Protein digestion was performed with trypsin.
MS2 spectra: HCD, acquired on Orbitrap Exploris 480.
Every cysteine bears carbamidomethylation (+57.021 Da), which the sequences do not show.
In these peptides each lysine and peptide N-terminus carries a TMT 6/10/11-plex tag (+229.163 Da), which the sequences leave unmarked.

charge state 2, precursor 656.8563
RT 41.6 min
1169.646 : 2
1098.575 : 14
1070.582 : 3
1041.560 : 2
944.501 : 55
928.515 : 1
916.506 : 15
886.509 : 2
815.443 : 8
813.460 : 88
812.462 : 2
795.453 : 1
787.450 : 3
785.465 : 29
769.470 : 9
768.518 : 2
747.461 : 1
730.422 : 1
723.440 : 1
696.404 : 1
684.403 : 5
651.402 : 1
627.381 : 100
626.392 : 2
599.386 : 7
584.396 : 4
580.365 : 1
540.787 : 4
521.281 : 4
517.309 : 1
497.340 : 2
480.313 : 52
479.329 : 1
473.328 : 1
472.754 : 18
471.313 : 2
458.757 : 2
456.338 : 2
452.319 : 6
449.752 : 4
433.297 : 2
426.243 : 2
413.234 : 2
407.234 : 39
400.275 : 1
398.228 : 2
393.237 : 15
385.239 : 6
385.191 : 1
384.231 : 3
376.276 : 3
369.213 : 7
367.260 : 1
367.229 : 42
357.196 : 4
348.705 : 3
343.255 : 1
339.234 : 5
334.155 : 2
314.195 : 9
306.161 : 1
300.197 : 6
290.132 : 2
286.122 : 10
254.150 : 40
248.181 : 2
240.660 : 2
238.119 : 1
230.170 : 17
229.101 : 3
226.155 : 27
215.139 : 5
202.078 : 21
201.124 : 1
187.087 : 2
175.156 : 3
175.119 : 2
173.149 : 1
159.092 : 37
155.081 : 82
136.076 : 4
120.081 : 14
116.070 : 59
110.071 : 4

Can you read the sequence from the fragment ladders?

The precursor's neutral mass is 1311.698 Da, given m/z 656.8563 and charge 2+.

y ladder (C-terminus first), start = water + proton (19.018):
y1 116.070: +97.052 = P
y2 215.139: +99.069 = V
y4 369.213: +154.074 = a mass that would fit G + P
Last y -> MH+ (whole peptide): 943.49 = an unresolved gap

We read the b series from the N-terminus, starting from a proton (1.007):
b1 367.229: +366.222 = H with the terminal +229.16
b2 480.313: +113.084 = L/I
b3 627.381: +147.068 = F
b4 813.460: +186.079 = W
b5 944.501: +131.041 = M
b6 1041.560: +97.059 = P
b7 1098.575: +57.015 = G
Going from the last b ion to the whole peptide (MH+ minus water): 196.12 = a mass that would fit P + V

The matching peptide is HIFWMPGVP; 1311.700 Da is its calculated mass. The masses do not tell L from I, so that choice is not read from the ladders.

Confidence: 0.99
Fragment ions: 110.071 H immonium, 116.070 y1, 120.081 F immonium, 155.081 int PG, 159.092 W immonium, 215.139 y2, 229.101 int MP, 230.170 whole tag, 254.150 y3-18, 286.122 int MPG, 306.161 int FW-28, 334.155 int FW, 339.234 a1, 367.229 b1, 369.213 y4, 385.191 int MPGV, 398.228 b4-18^2, 407.234 b4^2, 452.319 a2, 472.754 b5^2, 480.313 b2, 521.281 b6^2, 540.787 b7-18^2, 599.386 a3, 627.381 b3, 785.465 a4, 795.453 b4-18, 813.460 b4, 916.506 a5, 944.501 b5, 1041.560 b6, 1070.582 a7, 1098.575 b7